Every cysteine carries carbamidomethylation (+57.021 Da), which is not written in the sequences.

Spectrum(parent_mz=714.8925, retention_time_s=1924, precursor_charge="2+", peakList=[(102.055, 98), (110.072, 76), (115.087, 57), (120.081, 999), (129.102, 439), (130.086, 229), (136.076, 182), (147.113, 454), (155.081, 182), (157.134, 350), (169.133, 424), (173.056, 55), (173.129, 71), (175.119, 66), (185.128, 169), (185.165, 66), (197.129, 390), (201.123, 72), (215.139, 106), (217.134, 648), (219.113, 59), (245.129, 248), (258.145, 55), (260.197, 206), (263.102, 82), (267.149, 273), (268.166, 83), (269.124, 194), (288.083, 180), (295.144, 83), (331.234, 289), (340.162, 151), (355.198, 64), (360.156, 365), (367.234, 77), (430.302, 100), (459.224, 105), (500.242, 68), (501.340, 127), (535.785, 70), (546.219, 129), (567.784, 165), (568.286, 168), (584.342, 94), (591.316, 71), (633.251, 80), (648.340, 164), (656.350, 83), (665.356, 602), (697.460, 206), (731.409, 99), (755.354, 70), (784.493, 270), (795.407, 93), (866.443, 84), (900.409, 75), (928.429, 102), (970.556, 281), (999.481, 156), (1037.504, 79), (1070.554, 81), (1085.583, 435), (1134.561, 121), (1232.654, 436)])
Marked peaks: 147.113 y1; 260.197 y2; 331.234 y3; 430.302 y4; 501.340 y5; 697.460 y7; 784.493 y8; 970.556 y10; 1085.583 y11; 1232.654 y12; 665.356 y13^2; 197.129 b2; 459.224 b4; 999.481 b10; 129.102 y1-H2O; 130.086 y1-NH3; 656.350 y13-H2O^2; 169.133 a2; 157.134 int AI-CO; 173.056 int DG; 185.128 int AI; 217.134 int PF-CO; 245.129 int PF; 263.102 int FD; 268.166 int PVA; 355.198 int SPVA; 360.156 int PFD; 367.234 int PVAV; 546.219 int PFDGE; 633.251 int PFDGES; 102.055 Imm-E; 120.081 Imm-F
Best candidate: VPFDGESPVAVAIK (0.99)
PTMs: none
Precursor mass error: +3.1 ppm
Intensity explained: 71%
Cleavages seen: 11 of 13
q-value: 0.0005
Taxon: Acetivibrio thermocellus
Precursor neutral mass: 1427.770 Da
Order taken from the database: G5-E6, P8-V9

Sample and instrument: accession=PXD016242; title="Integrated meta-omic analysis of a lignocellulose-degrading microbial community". Sample conditions: organism: SEM1b microbial consortium (Ruminiclostridium thermocellum, Coprothermobacter proteolyticus, Methanothermobacter thermautotrophicus and others); material: cells from culture; medium: spruce cellulose medium; time: 13 h. Proteolysis was carried out with trypsin. Mass spectrometer: Q Exactive. Fragmentation method: HCD.